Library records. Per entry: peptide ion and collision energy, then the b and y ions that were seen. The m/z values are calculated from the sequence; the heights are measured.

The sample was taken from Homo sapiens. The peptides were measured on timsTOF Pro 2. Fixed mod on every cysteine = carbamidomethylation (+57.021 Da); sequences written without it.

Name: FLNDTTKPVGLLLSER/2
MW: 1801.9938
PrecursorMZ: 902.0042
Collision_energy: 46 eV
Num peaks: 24
261.160 24 b2
375.203 15 b3
391.194 12 y3
490.230 21 b4
504.278 28 y4
591.277 13 b5
617.362 22 y5
692.325 16 b6
730.446 9 y6
787.467 20 y7
820.420 37 b7
886.536 14 y8
917.473 15 b8
983.588 100 y9
1016.541 10 b9
1073.563 13 b10
1111.683 5 y10
1186.647 12 b11
1212.731 33 y11
1299.731 9 b12
1313.779 9 y12
1412.815 12 b13
1428.806 5 y13
1542.849 9 y14

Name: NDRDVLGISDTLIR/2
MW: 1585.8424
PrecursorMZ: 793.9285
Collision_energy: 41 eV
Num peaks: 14
401.287 26 y3
501.205 29 b4
502.335 100 y4
600.274 25 b5
704.394 46 y6
713.358 30 b6
770.379 24 b7
874.499 25 y8
883.463 30 b8
987.583 23 y9
1085.522 30 b10
1186.570 26 b11
1201.679 23 y11
1299.654 13 b12

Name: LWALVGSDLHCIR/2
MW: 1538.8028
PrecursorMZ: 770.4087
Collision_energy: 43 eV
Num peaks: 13
288.203 65 y2
300.171 69 b2
371.208 94 b3
448.234 59 y3
484.292 68 b4
585.293 13 y4
698.377 100 y5
813.404 60 y6
900.436 34 y7
957.457 41 y8
1056.526 31 y9
1169.609 90 y10
1240.647 20 y11

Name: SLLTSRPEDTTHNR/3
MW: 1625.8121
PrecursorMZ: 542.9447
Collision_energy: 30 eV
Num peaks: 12
415.255 18 b4
426.221 19 y3
485.223 21 y8²⁺
527.268 19 y4
606.789 19 y10²⁺
628.316 18 y5
657.313 100 y11²⁺
658.388 12 b6
669.836 13 b12²⁺
713.855 90 y12²⁺
743.343 20 y6
969.438 25 y8

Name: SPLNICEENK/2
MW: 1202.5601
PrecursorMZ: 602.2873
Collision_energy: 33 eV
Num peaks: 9
261.156 48 y2
412.219 90 b4
525.303 61 b5
679.272 51 y5
685.334 100 b6
792.356 43 y6
906.399 67 y7
943.419 50 b8
1019.483 43 y8

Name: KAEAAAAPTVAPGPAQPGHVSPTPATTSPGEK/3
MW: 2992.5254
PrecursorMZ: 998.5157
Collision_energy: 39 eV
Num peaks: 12
360.182 87 y7²⁺
430.230 42 y4
491.272 17 b11²⁺
542.293 76 b6
613.330 20 b7
618.309 76 y6
781.894 100 y16²⁺
910.499 39 b10
981.536 61 b11
1042.524 88 y22²⁺
1085.547 30 y11
1282.659 73 b28²⁺

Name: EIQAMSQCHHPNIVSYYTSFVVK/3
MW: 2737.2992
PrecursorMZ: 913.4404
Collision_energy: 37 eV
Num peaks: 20
371.193 74 b3
442.230 67 b4
660.285 49 b11²⁺
660.302 72 b6
680.398 64 y6
717.306 75 b12²⁺
758.906 89 y13²⁺
788.361 38 b7
823.382 59 b14²⁺
866.898 72 b15²⁺
948.430 52 b16²⁺
975.980 100 y16²⁺
1006.524 49 y8
1083.526 44 y18²⁺
1093.556 44 y9
1149.046 56 y19²⁺
1184.564 81 y20²⁺
1192.625 30 y10
1197.536 62 b20²⁺
1248.594 22 y21²⁺

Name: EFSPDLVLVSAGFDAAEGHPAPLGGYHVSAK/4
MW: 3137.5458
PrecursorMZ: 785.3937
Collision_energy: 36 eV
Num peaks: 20
277.118 30 b2
514.780 41 y10²⁺
541.309 6 y5
576.230 41 b5
689.314 26 b6
760.386 69 y15²⁺
761.394 13 y7
788.383 45 b7
795.905 80 y16²⁺
818.416 13 y8
831.423 61 y17²⁺
888.937 100 y18²⁺
901.467 45 b8
962.471 61 y19²⁺
990.982 48 y20²⁺
1000.535 20 b9
1028.552 33 y10
1070.016 46 y22²⁺
1119.551 41 y23²⁺
1196.642 22 y12

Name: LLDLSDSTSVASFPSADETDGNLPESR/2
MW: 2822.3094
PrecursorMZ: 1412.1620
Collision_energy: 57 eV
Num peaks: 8
488.246 67 y4
542.318 100 b5
601.330 62 y5
657.345 32 b6
744.377 19 b7
772.395 29 y7
887.422 34 y8
1102.563 18 b11

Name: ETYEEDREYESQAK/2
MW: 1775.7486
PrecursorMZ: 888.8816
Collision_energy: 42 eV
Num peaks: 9
433.241 62 y4
725.346 100 y6
767.273 77 b6
854.389 72 y7
923.374 83 b7
1010.490 52 y8
1052.417 62 b8
1215.480 50 b9
1383.602 78 y11

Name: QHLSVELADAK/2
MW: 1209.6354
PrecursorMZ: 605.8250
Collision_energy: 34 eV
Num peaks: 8
333.177 64 y3
404.214 48 y4
517.298 100 y5
646.341 73 y6
807.436 24 b7
832.441 64 y8
945.525 42 y9
1082.584 37 y10

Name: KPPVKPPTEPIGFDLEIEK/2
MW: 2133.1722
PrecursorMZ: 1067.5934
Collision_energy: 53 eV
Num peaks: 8
276.155 90 y2
389.239 73 y3
422.276 91 b4
550.371 100 b5
631.366 89 y5
950.483 85 y8
974.567 70 b9
1584.816 96 y14

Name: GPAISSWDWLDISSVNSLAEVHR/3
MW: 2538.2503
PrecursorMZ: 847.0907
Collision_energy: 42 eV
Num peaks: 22
226.119 16 b3
411.246 100 y3
426.235 39 b5
513.267 39 b6
540.289 61 y4
611.326 47 y5
724.410 47 y6
770.410 46 y14²⁺
811.442 79 y7
814.373 58 b8
863.450 47 y15²⁺
925.485 18 y8
1000.452 35 b9
1014.003 49 y17²⁺
1024.553 18 y9
1057.519 58 y18²⁺
1101.035 37 y19²⁺
1111.585 31 y10
1113.536 41 b10
1193.095 41 y21²⁺
1198.617 20 y11
1228.563 31 b11